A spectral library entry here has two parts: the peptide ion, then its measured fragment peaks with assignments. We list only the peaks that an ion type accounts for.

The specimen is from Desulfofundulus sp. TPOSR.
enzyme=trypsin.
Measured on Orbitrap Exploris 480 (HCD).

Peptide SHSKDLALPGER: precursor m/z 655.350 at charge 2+
mass=1085.60, height=999 y10 | mass=225.10, height=902 b2 | mass=646.34, height=408 prec-H2O(2+) | mass=755.44, height=374 y7 | mass=870.47, height=372 y8 |
mass=998.56, height=297 y9 | mass=458.24, height=280 y4 | mass=312.13, height=206 b3 | mass=571.32, height=187 y5 | mass=175.12, height=179 y1 |
mass=1067.59, height=142 y10-H2O | mass=642.36, height=135 y6 | mass=294.12, height=127 b3-H2O | mass=611.83, height=121 y11(2+) | mass=197.10, height=103 a2
Conf.: firm, 99%

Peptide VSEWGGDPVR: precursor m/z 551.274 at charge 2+
mass=600.31, height=999 y6 | mass=786.39, height=789 y7 | mass=371.24, height=700 y3 | mass=1002.47, height=341 y9 | mass=175.12, height=271 y1 |
mass=159.09, height=270 immonium W | mass=915.43, height=267 y8 | mass=102.06, height=204 immonium E | mass=543.29, height=167 y5 | mass=169.10, height=162 b2-H2O |
mass=187.11, height=159 b2 | mass=159.11, height=111 a2 | mass=385.19, height=98 y7-NH3(2+) | mass=199.07, height=75 internal SE-H2O | mass=217.08, height=53 internal SE |
mass=316.15, height=53 b3 | mass=393.70, height=42 y7(2+) | mass=189.09, height=41 internal SE-CO | mass=403.16, height=39 internal SEW | mass=897.42, height=33 y8-H2O |
mass=559.25, height=33 b5 | mass=502.24, height=32 b4 | mass=354.22, height=31 y3-NH3
Conf.: firm, 99%

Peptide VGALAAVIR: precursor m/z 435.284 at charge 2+
mass=529.35, height=999 y5 | mass=770.49, height=866 y8 | mass=175.12, height=429 y1 | mass=458.31, height=422 y4 | mass=642.44, height=397 y6 |
mass=228.14, height=370 b3 | mass=157.10, height=344 b2 | mass=112.09, height=331 immonium R-NH3 | mass=129.10, height=316 a2 | mass=713.47, height=313 y7 |
mass=158.09, height=157 y1-NH3 | mass=242.15, height=73 internal GAL
Conf.: firm, 99%